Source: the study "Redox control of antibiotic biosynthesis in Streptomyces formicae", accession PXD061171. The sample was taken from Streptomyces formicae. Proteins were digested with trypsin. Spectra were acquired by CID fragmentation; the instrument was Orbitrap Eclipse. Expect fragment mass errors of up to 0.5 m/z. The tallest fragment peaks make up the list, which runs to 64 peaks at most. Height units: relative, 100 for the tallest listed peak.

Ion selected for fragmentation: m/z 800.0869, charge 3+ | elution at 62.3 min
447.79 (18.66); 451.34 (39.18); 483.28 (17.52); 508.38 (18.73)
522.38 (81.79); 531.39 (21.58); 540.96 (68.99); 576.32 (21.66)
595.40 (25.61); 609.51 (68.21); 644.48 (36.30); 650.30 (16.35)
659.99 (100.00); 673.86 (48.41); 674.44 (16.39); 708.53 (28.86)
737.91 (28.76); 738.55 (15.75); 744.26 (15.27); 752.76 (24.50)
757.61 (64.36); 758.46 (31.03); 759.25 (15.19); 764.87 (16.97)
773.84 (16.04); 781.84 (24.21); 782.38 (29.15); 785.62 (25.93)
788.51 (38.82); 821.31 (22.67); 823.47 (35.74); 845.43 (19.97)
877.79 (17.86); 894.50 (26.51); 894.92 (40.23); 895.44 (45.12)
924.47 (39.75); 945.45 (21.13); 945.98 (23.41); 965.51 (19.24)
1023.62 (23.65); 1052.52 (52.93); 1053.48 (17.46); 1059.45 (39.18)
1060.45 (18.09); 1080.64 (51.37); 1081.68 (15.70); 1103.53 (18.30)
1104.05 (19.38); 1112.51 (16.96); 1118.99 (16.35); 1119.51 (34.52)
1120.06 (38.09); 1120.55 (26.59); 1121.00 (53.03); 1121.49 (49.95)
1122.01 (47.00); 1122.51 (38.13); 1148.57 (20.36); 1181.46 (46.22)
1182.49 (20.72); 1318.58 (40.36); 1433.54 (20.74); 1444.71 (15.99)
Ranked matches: {"[TMTpro]-LLILHADHEQNC[Carbamidomethyl]STSTVR": 0.99}
Modifications: a TMTpro tag on the N-terminus and carbamidomethylation on C12
Molecular formula: C95[13C]7H169N29[15N]2O33S
Theoretical neutral mass: 2397.2395 Da
Matched intensity: 47%
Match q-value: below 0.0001
From protein: Citrate synthase (KY5_2891c, A0A291Q874)
Protein positions: 226-243
Taxon: Streptomyces formicae
Measured neutral mass: 2397.239 Da
Peak annotations:
447.79 (18.66) <b(5)++>; 451.34 (39.18) <n/a>; 483.28 (17.52) <b(6)++>; 508.38 (18.73) <n/a>
522.38 (81.79) <n/a>; 531.39 (21.58) <b(2)>; 540.96 (68.99) <b(7)++>; 576.32 (21.66) <n/a>
595.40 (25.61) <n/a>; 609.51 (68.21) <b(8)++>; 644.48 (36.30) <b(3)>; 650.30 (16.35) <y(6)>
659.99 (100.00) <y(11)++>; 673.86 (48.41) <b(9)++>; 674.44 (16.39) <n/a>; 708.53 (28.86) <n/a>
737.91 (28.76) <b(10)++>; 738.55 (15.75) <n/a>; 744.26 (15.27) <n/a>; 752.76 (24.50) <y(13)++>
757.61 (64.36) <b(4)>; 758.46 (31.03) <b(4) M+1>; 759.25 (15.19) <n/a>; 764.87 (16.97) <n/a>
773.84 (16.04) <n/a>; 781.84 (24.21) <n/a>; 782.38 (29.15) <n/a>; 785.62 (25.93) <n/a>
788.51 (38.82) <n/a>; 821.31 (22.67) <y(14)++>; 823.47 (35.74) <n/a>; 845.43 (19.97) <n/a>
877.79 (17.86) <y(15)++>; 894.50 (26.51) <b(5)>; 894.92 (40.23) <n/a>; 895.44 (45.12) <n/a>
924.47 (39.75) <y(8)>; 945.45 (21.13) <n/a>; 945.98 (23.41) <n/a>; 965.51 (19.24) <n/a>
1023.62 (23.65) <n/a>; 1052.52 (52.93) <y(9)>; 1053.48 (17.46) <y(9) M+1>; 1059.45 (39.18) <n/a>
1060.45 (18.09) <n/a>; 1080.64 (51.37) <b(7)>; 1081.68 (15.70) <b(7) M+1>; 1103.53 (18.30) <n/a>
1104.05 (19.38) <b(17)-NH3++ or b(17)-H2O++>; 1112.51 (16.96) <b(17)++>; 1118.99 (16.35) <n/a>; 1119.51 (34.52) <n/a>
1120.06 (38.09) <n/a>; 1120.55 (26.59) <n/a>; 1121.00 (53.03) <n/a>; 1121.49 (49.95) <n/a>
1122.01 (47.00) <n/a>; 1122.51 (38.13) <n/a>; 1148.57 (20.36) <n/a>; 1181.46 (46.22) <y(10)>
1182.49 (20.72) <y(10) M+1>; 1318.58 (40.36) <y(11)>; 1433.54 (20.74) <y(12)>; 1444.71 (15.99) <n/a>